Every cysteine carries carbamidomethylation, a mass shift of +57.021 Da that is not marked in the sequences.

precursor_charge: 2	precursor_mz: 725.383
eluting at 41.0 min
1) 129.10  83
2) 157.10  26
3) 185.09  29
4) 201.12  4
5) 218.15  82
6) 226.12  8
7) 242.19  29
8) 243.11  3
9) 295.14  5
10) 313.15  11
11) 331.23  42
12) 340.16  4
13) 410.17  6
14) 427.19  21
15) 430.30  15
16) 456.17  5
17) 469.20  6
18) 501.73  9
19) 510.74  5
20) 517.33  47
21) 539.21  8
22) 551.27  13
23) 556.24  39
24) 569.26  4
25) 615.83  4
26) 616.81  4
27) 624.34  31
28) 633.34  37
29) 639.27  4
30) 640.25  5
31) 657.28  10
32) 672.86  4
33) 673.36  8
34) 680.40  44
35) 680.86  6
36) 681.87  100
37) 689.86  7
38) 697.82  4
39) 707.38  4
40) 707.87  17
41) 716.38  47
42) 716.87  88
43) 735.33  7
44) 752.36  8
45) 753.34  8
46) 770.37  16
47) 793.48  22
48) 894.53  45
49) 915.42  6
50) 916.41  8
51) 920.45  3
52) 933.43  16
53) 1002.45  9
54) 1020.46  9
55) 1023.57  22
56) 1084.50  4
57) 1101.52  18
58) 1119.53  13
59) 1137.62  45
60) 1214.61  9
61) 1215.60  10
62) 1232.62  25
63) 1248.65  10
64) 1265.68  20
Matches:
* SPQNETLYSVLKA (secure)
PTMs: none
Molecular formula: C64H104N16O22
Intensity explained: 86%
Measured neutral mass: 1448.751 Da
Residues the ladder does not order: none
Peak annotations: 157.10 = a2; 185.09 = b2; 201.12 = y2-NH3; 218.15 = y2; 226.12 = internal PQ; 242.19 = internal LK; 243.11 = internal QN; 295.14 = b3-H2O; 313.15 = b3; 331.23 = y3; 340.16 = internal PQN; 410.17 = b4-NH3; 427.19 = b4; 430.30 = y4; 469.20 = internal PQNE; 517.33 = y5; 539.21 = b5-NH3; 556.24 = b5; 624.34 = y11-H2O^2; 633.34 = y11^2; 639.27 = b6-H2O; 640.25 = b6-NH3; 657.28 = b6; 672.86 = y12-H2O^2; 673.36 = y12-NH3^2; 680.40 = y6; 680.86 = b12^2; 681.87 = y12^2; 716.38 = precursor-H2O^2; 716.87 = precursor-NH3^2; 752.36 = b7-H2O; 753.34 = b7-NH3; 770.37 = b7; 793.48 = y7; 894.53 = y8; 915.42 = b8-H2O; 916.41 = b8-NH3; 933.43 = b8; 1002.45 = b9-H2O; 1020.46 = b9; 1023.57 = y9; 1101.52 = b10-H2O; 1119.53 = b10; 1137.62 = y10; 1214.61 = b11-H2O; 1215.60 = b11-NH3; 1232.62 = b11; 1248.65 = y11-NH3; 1265.68 = y11

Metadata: Sample details: run type: standard. Fragmentation | HCD. Sample: chemically synthesised peptides.